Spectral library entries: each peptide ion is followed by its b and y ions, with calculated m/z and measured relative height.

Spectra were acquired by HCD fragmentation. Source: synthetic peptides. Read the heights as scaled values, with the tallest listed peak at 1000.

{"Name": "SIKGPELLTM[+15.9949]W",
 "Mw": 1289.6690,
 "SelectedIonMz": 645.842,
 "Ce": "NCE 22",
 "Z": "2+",
 "mass_to_charge": [201.12,205.10,242.15,329.22,352.13,386.24,419.76,453.18,470.28,483.29,543.80,545.78,566.26,602.33,612.34,679.35,725.42,808.39,838.50,905.44,939.55,962.47,1086.59,1090.56],
 "relInt": [257,529,34,132,806,63,16,1000,123,13,346,170,398,30,216,176,432,12,820,57,483,425,556,454],
 "ion": ["b2","y1","b5++","b3","y2","b4","b8++","y3","b9++","b5","b10++","y9++","y4","y10++","b6","y5","b7","y6","b8","y7","b9","y8","b10","y9"]}

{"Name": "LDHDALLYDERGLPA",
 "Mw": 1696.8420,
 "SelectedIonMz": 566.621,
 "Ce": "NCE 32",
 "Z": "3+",
 "mass_to_charge": [187.11,229.12,481.20,513.31,552.24,642.36,665.33,699.84,756.38,757.38,778.41,920.45],
 "relInt": [1000,307,131,90,390,310,563,302,231,340,180,333],
 "ion": ["y2","b2","b4","y5","b5","y6","b6","b12++","b13++","y7","b7","y8"]}

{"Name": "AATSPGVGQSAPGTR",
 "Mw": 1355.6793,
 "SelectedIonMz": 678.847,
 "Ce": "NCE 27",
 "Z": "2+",
 "mass_to_charge": [143.08,175.12,244.13,276.17,331.16,333.19,428.21,430.24,465.24,485.24,501.28,513.77,557.29,584.30,588.31,607.81,641.33,643.33,716.37,769.38,773.39,856.42,872.46,927.45,929.48,1024.51,1026.53,1113.56,1182.57,1214.61],
 "relInt": [37,11,55,2,54,9,10,187,3,12,43,1000,235,60,79,52,12,11,42,18,293,10,36,28,70,2,462,51,3,14],
 "ion": ["b2","y1","b3","y2","b4","y3","b5","y4","y10++","b6","y5","y11++","y12++","b7","y6","y13++","b8","y14++","y7","b9","y8","b10","y9","b11","y10","b12","y11","y12","b14","y13"]}

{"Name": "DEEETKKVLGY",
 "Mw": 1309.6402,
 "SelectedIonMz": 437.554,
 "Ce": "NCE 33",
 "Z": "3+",
 "mass_to_charge": [182.08,239.10,245.08,352.19,374.12,404.75,533.79,598.31,937.54],
 "relInt": [1000,576,153,48,21,130,145,62,10],
 "ion": ["y1","y2","b2","y3","b3","y7++","y9++","y10++","y8"]}

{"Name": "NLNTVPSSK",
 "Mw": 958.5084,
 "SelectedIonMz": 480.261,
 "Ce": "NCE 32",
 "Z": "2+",
 "mass_to_charge": [147.11,209.62,228.13,234.14,321.18,342.18,418.23,423.24,443.22,517.30,618.35,732.39,845.47],
 "relInt": [20,3,214,68,42,27,1000,6,14,100,135,446,14],
 "ion": ["y1","y4++","b2","y2","y3","b3","y4","y8++","b4","y5","y6","y7","y8"]}

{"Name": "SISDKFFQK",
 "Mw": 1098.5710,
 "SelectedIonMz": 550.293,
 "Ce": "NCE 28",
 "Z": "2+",
 "mass_to_charge": [147.11,201.12,275.17,288.16,349.21,403.18,406.72,422.24,450.23,477.24,506.78,531.28,569.31,678.35,697.40,812.43,825.41,899.46,953.47,1012.55],
 "relInt": [172,397,56,44,24,34,14,109,604,5,116,29,138,59,133,105,63,1000,58,4],
 "ion": ["y1","b2","y2","b3","y5++","b4","y6++","y3","y7++","b8++","y8++","b5","y4","b6","y5","y6","b7","y7","b8","y8"]}

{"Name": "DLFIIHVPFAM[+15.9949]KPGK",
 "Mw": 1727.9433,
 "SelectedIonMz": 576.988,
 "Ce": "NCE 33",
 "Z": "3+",
 "mass_to_charge": [147.11,229.12,301.19,376.19,446.24,489.27,564.31,576.32,577.32,620.85,647.35,677.39,750.92,763.42,891.48,990.54],
 "relInt": [105,202,91,106,88,29,104,190,1000,94,44,95,276,49,513,81],
 "ion": ["y1","b2","y3","b3","y8++","b4","y10++","y5","b10++","y11++","y6","y12++","y13++","b13++","y8","y9"]}

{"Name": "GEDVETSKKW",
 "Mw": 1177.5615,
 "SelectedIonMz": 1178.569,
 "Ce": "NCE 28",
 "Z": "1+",
 "mass_to_charge": [187.07,302.10,333.19,401.17,461.29,530.21,548.32,631.26,649.37,718.29,778.41,846.38,877.48,974.48,992.50],
 "relInt": [21,105,100,99,186,105,176,157,202,176,87,162,161,1000,140],
 "ion": ["b2","b3","y2","b4","y3","b5","y4","b6","y5","b7","y6","b8","y7","b9","y8"]}

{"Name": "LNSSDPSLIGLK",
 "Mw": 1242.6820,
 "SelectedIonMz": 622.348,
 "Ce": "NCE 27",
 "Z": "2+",
 "mass_to_charge": [147.11,228.13,260.20,315.17,317.22,364.24,402.20,421.75,430.30,465.27,508.78,517.23,543.39,565.81,630.42,701.31,727.47,814.39,842.50,927.48,929.53,984.50,1016.56,1097.58,1130.61],
 "relInt": [63,709,18,160,234,59,14,18,100,3,21,114,21,60,36,8,1000,22,311,16,292,8,799,7,134],
 "ion": ["y1","b2","y2","b3","y3","y7++","b4","y8++","y4","y9++","y10++","b5","y5","y11++","y6","b7","y7","b8","y8","b9","y9","b10","y10","b11","y11"]}

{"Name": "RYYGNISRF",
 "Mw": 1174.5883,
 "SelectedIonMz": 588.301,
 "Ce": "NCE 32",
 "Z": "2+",
 "mass_to_charge": [166.09,320.17,322.19,327.65,409.22,427.71,483.24,505.76,522.30,540.26,636.35,654.30,693.37,767.38,854.42,856.43,1019.49],
 "relInt": [213,88,69,47,101,38,162,1000,83,140,59,812,241,567,538,621,780],
 "ion": ["y1","b2","y2","b5++","y3","b7++","b3","b8++","y4","b4","y5","b5","y6","b6","b7","y7","y8"]}